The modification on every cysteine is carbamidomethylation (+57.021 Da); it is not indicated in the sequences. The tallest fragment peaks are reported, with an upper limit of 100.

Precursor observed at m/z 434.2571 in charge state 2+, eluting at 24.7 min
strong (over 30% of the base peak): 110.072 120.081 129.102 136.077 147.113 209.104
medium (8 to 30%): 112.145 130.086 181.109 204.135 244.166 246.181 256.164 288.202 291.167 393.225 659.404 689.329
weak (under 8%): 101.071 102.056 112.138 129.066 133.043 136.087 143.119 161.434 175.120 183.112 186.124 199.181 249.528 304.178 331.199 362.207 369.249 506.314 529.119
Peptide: HALALASGK
Posterior probability: 99%
Elemental formula: C38H66N12O11; Share of listed intensity explained: 60%; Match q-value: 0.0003; Residues whose order the peaks leave open: H1-A2, L3-A4
Peak assignments: 147.113: y1 +K, 204.135: y2 +G, 291.167: y3 +S, 362.207: y4 +A, 659.404: y7 +LAL, 209.104: b2 +HA, 393.225: b4 +LA, 506.314: b5 +L, 129.102: y1-H2O, 130.086: y1-NH3, 186.124: y2-H2O, 304.178: b3-H2O, 181.109: a2, 256.164: internal ALA, 369.249: internal ALAL, 110.072: imm(H)

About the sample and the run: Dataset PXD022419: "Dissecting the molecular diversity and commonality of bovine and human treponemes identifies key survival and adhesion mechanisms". Sample details: organism: Treponema pedis; material: cell pellet. Protease used: trypsin. MS/MS acquired on Q Exactive.